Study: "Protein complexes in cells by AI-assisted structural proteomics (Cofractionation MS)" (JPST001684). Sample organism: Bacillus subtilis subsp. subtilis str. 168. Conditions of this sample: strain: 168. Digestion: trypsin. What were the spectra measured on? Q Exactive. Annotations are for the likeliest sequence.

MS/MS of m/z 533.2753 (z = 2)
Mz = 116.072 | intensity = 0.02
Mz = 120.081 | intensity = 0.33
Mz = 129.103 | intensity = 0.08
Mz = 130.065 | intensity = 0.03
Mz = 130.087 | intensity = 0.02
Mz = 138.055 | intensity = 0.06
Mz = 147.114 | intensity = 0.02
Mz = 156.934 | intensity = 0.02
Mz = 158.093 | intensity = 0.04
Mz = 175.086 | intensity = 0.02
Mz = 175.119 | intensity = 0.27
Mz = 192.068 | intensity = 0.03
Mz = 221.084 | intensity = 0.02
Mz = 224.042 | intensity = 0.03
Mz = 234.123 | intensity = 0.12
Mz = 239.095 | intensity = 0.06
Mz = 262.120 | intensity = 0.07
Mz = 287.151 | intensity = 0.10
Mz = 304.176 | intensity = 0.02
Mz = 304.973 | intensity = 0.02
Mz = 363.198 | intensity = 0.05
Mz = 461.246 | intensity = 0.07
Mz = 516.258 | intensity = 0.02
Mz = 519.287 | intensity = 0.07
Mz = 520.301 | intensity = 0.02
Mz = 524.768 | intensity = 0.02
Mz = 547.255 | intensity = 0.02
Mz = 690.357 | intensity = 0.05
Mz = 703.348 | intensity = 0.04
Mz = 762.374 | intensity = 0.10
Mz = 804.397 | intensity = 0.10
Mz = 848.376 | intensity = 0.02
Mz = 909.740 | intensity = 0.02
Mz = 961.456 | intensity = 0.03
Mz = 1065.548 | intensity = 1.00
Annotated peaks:
y1 +R: 175.119
y3 +ST: 363.198
y5 +GV: 519.287
y7 +NE: 762.374
b2 +FR: 304.176
b4 +NE: 547.255
b6 +GV: 703.348
y1-NH3: 158.093
b2-NH3: 287.151
prec-NH3++: 524.768
Imm-F: 120.081
Best match: FRNEGVSTR 0.95
Mods: none | Calculated mass: 1064.5363 Da | Intensity explained: 35% | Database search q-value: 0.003 | Protein match: Lysine--tRNA ligase (lysS, P37477) | Organism: Bacillus subtilis | Measured neutral mass: 1064.536 Da | Residues the ladder does not order: F1-R2, N3-E4, G5-V6, S7-T8